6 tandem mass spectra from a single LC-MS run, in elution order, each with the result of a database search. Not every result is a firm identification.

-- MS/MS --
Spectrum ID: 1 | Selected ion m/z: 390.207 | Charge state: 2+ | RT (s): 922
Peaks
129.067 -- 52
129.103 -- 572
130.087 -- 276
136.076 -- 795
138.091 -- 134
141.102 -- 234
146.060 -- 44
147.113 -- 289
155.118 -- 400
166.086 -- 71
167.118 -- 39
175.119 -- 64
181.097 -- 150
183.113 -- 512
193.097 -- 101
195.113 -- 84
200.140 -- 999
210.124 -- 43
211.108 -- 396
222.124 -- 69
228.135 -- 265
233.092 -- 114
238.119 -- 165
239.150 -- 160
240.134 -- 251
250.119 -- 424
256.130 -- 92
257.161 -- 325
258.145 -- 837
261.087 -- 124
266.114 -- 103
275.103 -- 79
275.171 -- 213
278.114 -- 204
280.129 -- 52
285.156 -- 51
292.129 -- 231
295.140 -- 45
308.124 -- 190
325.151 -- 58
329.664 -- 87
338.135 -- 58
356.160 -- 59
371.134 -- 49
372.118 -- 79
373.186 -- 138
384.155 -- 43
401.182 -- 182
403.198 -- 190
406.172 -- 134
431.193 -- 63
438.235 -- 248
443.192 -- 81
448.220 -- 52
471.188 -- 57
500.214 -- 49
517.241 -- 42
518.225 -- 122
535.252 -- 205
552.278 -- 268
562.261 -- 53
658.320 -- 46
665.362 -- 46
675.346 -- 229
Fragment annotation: 147.113 (y(1)), 552.278 (y(5)), 665.362 (y(6)), 228.135 (b(2)), 285.156 (b(3)), 562.261 (b(5)), 129.103 (y(1)-H2O), 130.087 (y(1)-NH3), 535.252 (y(5)-NH3), 210.124 (b(2)-H2O), 211.108 (b(2)-NH3), 200.140 (a(2)), 257.161 (a(3)), 406.172 (internal GNYA), 448.220 (internal LGNY), 136.076 (imm. Y)
Possible sequences:
  NLGNYAK	95%

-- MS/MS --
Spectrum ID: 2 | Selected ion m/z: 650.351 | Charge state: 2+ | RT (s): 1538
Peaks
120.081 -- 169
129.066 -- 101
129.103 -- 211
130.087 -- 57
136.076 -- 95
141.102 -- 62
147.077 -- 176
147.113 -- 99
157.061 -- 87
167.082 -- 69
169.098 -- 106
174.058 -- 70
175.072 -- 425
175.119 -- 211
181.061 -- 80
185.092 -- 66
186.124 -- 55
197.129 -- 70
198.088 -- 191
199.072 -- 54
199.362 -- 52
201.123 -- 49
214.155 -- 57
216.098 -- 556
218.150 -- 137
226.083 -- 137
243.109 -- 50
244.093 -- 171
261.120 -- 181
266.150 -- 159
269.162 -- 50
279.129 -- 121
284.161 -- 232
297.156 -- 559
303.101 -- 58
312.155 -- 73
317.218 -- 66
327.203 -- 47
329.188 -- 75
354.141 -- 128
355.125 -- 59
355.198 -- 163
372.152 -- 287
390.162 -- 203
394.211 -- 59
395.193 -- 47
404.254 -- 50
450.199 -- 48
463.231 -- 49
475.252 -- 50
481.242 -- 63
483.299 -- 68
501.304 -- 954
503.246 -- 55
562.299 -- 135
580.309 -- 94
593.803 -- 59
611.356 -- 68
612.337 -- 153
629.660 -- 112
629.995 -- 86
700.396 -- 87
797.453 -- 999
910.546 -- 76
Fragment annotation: 147.113 (y(1)), 218.150 (y(2)), 317.218 (y(3)), 404.254 (y(4)), 501.304 (y(5)), 700.396 (y(7)), 797.453 (y(8)), 175.072 (b(2)), 390.162 (b(4)), 503.246 (b(5)), 129.103 (y(1)-H2O), 130.087 (y(1)-NH3), 201.123 (y(2)-NH3), 611.356 (y(6)-H2O), 612.337 (y(6)-NH3), 157.061 (b(2)-H2O), 244.093 (b(3)-H2O), 372.152 (b(4)-H2O), 147.077 (a(2)), 475.252 (a(5)), 141.102 (internal PA-CO), 167.082 (internal PS-H2O), 169.098 (internal PA), 185.092 (internal PS), 198.088 (internal SQ-H2O), 216.098 (internal SQ), 266.150 (internal PSV-H2O), 284.161 (internal PSV), 297.156 (internal PAQ), 355.198 (internal PSVA), 394.211 (internal PAQP), 481.242 (internal PAQPS), 580.309 (internal PAQPSV)
Possible sequences:
  SSSQIPAQPSVAK	99%

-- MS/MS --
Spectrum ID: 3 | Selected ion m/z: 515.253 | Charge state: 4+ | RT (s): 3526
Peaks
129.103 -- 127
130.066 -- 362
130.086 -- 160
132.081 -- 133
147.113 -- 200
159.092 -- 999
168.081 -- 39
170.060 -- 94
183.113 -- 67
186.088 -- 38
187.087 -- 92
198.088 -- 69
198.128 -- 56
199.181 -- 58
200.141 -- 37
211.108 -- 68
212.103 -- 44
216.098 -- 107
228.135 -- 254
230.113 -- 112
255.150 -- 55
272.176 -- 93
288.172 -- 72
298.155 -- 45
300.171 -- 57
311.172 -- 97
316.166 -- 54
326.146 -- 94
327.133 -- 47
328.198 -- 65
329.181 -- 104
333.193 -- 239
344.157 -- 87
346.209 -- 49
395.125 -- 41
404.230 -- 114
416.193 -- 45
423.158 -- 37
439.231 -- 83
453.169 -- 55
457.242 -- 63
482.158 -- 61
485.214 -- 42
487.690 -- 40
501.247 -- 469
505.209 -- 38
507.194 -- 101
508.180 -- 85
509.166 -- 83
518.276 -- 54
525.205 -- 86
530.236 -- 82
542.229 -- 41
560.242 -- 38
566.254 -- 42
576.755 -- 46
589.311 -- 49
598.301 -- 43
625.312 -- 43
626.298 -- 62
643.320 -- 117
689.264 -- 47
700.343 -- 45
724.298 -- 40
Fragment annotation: none
Possible sequences: no reliable match

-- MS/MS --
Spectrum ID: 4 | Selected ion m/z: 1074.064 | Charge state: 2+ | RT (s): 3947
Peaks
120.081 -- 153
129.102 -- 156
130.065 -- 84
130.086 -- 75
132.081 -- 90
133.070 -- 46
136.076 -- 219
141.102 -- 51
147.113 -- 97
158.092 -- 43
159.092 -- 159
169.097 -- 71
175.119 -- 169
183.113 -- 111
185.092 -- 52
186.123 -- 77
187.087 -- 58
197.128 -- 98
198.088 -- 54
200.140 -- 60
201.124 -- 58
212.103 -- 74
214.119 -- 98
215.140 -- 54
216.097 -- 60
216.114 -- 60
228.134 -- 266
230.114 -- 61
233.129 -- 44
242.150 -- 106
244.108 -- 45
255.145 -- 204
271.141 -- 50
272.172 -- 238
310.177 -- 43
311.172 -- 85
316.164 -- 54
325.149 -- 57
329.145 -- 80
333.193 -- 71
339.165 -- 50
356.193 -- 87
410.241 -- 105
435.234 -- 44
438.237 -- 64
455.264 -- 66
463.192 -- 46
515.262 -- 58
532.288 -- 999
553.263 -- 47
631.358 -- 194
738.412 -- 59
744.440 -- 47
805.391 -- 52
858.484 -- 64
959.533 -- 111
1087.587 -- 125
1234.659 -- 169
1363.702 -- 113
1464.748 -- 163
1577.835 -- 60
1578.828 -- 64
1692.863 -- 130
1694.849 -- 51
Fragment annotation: none
Possible sequences: unidentified

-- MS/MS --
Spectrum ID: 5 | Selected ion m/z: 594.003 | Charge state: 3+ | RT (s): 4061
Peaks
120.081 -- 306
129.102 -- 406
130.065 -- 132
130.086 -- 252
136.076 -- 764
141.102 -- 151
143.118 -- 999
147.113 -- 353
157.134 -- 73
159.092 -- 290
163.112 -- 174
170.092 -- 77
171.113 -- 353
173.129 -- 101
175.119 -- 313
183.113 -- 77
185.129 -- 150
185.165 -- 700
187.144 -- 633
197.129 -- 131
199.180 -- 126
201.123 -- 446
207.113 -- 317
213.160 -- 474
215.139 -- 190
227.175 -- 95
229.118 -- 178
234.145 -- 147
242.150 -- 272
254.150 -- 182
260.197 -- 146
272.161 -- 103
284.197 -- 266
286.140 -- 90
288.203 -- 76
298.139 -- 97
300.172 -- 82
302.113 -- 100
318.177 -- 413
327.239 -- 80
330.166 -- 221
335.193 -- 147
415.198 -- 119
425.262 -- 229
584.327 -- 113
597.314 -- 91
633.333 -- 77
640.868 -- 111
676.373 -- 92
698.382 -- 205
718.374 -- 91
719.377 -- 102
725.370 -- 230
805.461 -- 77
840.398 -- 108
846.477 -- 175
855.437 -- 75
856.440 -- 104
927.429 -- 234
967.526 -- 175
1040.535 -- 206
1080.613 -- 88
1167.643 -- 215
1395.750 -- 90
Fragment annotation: 147.113 (y(1)), 260.197 (y(2)), 676.373 (y(6)), 846.477 (y(8)), 213.160 (b(2)), 129.102 (y(1)-H2O), 130.086 (y(1)-NH3), 185.165 (a(2)), 286.140 (internal DIG), 415.198 (internal LWD), 159.092 (imm. W)
Possible sequences:
  VLLWDIGHGLMVGELK	90%

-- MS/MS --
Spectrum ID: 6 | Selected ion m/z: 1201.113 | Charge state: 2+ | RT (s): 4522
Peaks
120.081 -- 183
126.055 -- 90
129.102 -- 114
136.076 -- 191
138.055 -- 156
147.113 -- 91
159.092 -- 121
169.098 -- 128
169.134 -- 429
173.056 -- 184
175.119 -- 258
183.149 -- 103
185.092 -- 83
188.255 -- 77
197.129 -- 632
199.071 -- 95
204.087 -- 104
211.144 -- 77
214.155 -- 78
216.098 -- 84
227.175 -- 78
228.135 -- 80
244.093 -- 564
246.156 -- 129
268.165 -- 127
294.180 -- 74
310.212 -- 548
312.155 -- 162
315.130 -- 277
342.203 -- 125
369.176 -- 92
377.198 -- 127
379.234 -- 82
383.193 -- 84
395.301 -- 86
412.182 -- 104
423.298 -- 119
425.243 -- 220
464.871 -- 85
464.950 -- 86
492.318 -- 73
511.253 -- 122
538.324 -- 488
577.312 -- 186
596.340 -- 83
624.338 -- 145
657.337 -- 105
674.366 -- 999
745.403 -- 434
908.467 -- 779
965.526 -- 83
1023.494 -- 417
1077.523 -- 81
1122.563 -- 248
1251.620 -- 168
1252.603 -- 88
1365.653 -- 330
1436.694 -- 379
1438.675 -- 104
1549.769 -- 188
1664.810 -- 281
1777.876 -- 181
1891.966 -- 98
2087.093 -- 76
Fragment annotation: none
Possible sequences: unknown

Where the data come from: In terms of species, the sample is from Homo sapiens. Conditions of this sample: strain: HEK293T; material: cells; genotype: overexpression of SFB-tagged ASF1A; treatment: bait: SFB-ASF1A; extract: tandem affinity purification. The proteins underwent trypsin digestion. MS2 spectra: HCD, acquired on Q Exactive HF.